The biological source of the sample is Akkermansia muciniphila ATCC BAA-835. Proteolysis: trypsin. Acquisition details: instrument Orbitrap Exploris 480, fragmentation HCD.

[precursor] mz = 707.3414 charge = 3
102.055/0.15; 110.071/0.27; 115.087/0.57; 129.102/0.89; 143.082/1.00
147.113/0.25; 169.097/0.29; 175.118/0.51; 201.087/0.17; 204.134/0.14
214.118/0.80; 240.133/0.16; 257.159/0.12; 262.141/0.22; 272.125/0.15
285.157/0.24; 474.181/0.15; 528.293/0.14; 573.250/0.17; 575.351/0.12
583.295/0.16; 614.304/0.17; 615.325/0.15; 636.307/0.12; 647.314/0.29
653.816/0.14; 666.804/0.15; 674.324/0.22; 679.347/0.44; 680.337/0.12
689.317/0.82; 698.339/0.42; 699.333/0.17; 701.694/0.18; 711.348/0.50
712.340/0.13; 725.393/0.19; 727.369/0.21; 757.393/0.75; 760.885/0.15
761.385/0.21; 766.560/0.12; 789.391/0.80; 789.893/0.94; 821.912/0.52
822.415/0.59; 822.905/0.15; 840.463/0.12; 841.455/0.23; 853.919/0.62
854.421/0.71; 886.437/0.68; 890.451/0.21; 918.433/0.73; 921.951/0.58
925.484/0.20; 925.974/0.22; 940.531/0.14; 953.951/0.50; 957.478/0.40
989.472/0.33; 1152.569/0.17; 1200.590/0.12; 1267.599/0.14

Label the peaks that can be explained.
175.12 y1 +R | 647.31 y10²⁺ | 711.35 y11²⁺ +Q | 760.89 y12²⁺ +V | 789.39 y13²⁺ +G | 853.92 y14²⁺ +E | 918.43 y15²⁺ +E | 953.95 y16²⁺ +A | 636.31 y16³⁺ | 989.47 y17²⁺ +A | 143.08 b2 +AA | 214.12 b3 +A | 285.16 b4 +A | 699.33 b8 | 679.35 y11-CH4SO²⁺ | 757.39 y13-CH4SO²⁺ | 821.91 y14-CH4SO²⁺ | 886.44 y15-CH4SO²⁺ | 921.95 y16-CH4SO²⁺ | 957.48 y17-CH4SO²⁺ | 115.09 a2 | 257.16 a4 | 272.13 internal AAE | 102.06 imm. E | 761.39 y12²⁺ isotope | 789.89 y13²⁺ isotope | 822.42 y14-CH4SO²⁺ isotope | 854.42 y14²⁺ isotope

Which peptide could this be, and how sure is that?
AAAAEEGVQEM(+15.99)PERVM(+15.99)TIR [firm]